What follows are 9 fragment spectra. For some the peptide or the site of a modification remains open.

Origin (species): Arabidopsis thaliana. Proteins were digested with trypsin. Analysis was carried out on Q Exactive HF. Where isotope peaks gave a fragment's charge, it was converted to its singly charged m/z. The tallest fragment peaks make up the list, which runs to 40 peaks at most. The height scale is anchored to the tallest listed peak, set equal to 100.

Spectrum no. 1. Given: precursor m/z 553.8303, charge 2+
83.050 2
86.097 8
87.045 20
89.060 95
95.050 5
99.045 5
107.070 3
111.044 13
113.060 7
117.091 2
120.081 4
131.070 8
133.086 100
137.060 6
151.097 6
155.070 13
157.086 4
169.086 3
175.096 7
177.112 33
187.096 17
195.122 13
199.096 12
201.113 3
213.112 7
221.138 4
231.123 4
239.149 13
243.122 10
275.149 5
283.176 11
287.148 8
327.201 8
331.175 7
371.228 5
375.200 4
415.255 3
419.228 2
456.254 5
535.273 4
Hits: not identified

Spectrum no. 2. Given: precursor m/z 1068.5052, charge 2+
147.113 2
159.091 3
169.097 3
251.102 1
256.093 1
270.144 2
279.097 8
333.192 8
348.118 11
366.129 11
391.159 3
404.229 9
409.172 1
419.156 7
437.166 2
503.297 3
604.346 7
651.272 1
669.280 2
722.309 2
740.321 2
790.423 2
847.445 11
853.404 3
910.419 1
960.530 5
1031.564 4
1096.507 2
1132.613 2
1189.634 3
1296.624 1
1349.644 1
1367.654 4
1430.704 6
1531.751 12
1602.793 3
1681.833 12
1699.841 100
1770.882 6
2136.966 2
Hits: none found

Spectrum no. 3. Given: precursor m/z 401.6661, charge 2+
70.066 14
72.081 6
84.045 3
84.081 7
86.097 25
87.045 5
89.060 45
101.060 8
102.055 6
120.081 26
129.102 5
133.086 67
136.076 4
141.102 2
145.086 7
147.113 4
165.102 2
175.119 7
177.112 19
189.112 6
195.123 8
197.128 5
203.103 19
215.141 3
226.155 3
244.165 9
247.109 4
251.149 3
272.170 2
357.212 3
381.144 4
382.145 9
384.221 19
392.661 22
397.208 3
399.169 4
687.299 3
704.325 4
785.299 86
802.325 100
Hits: none found

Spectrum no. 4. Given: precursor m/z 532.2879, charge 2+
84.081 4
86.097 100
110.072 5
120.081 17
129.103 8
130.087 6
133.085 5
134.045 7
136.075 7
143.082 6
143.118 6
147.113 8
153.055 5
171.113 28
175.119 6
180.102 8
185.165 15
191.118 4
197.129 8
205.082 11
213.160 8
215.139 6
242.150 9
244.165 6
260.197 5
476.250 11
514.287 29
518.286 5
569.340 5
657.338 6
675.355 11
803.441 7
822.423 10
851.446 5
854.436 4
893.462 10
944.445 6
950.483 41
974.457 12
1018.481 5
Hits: not identified

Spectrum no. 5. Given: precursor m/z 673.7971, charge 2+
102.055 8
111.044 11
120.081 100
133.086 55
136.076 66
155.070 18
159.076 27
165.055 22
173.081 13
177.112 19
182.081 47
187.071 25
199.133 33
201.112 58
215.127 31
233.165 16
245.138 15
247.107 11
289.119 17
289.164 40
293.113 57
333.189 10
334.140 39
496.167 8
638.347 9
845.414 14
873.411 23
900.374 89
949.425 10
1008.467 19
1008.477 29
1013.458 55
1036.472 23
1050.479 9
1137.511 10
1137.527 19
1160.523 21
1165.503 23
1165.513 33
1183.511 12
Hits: unidentified

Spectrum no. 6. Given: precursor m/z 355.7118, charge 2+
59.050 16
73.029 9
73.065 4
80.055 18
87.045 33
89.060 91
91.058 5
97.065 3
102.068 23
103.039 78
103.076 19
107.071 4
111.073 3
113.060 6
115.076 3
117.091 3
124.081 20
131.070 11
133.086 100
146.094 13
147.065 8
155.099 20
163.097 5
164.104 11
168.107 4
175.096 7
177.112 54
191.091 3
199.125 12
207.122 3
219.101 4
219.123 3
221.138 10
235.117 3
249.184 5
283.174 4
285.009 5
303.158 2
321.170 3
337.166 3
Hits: not identified

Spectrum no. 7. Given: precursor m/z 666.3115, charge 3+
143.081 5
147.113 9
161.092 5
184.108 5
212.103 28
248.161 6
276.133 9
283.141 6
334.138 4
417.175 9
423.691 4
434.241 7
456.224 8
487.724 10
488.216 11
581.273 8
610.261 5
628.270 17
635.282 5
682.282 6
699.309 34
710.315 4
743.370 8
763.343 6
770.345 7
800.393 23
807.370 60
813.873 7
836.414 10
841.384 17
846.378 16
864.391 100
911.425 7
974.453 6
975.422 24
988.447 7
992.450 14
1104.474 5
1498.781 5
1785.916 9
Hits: no confident match

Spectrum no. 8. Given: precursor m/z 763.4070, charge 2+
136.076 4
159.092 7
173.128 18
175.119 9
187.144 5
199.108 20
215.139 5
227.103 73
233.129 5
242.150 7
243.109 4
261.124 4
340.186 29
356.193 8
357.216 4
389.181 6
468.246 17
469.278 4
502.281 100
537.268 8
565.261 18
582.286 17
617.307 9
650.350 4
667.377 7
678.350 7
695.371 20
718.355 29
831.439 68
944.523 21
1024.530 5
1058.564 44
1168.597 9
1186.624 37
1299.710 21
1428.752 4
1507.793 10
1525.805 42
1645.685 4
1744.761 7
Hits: unknown

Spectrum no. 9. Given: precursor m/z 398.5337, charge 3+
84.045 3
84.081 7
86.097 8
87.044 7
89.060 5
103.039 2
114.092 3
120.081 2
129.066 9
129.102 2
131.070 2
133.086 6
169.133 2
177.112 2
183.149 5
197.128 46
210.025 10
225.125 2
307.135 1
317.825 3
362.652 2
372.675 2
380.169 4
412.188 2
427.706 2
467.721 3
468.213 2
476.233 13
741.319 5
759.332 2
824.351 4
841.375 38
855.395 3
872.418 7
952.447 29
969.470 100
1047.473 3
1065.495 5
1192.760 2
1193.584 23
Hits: no reliable match